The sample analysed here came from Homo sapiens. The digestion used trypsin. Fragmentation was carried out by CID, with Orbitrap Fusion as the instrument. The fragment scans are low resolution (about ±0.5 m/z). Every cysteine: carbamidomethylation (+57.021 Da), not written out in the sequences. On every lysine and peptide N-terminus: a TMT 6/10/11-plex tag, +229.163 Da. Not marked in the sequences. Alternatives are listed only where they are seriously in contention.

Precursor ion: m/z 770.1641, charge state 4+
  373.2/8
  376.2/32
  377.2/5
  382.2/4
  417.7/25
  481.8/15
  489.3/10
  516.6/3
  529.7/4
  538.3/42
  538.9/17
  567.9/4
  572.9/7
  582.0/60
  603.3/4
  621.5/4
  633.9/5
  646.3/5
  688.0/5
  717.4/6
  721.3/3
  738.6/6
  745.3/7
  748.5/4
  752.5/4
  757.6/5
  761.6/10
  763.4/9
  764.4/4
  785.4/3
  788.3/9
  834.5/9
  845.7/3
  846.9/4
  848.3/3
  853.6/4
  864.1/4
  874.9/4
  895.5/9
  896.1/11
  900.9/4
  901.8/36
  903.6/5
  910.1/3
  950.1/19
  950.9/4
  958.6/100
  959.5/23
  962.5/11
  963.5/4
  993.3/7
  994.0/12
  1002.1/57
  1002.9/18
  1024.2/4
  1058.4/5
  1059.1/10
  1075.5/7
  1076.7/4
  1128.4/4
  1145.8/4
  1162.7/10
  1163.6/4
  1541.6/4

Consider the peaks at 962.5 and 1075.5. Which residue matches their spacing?
Peak-to-peak difference 113.0; matches leucine or isoleucine (L/I), residue mass 113.1.

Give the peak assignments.
* 376.2 = y1
* 489.3 = y2
* 603.3 = y3
* 717.4 = y4
* 688.0 = y10(2+)
* 752.5 = y11(2+)
* 910.1 = y14(2+)
* 958.6 = y15(2+)
* 1002.1 = y16(2+)
* 763.4 = b5
* 834.5 = b6
* 417.7 = b6(2+)
* 962.5 = b7
* 481.8 = b7(2+)
* 1075.5 = b8
* 538.3 = b8(2+)
* 1162.7 = b9
* 582.0 = b9(2+)
* 900.9 = y14-18(2+)
* 646.3 = b4-18
* 745.3 = b5-18
* 788.3 = b13(2+) or y5
* 377.2 = y1 13C
* 764.4 = b5 13C
* 963.5 = b7 13C
* 1076.7 = b8 13C
* 1163.6 = b9 13C

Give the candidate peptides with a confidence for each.
  IYASVAQLSPLDSETLENEANNIK | 0.99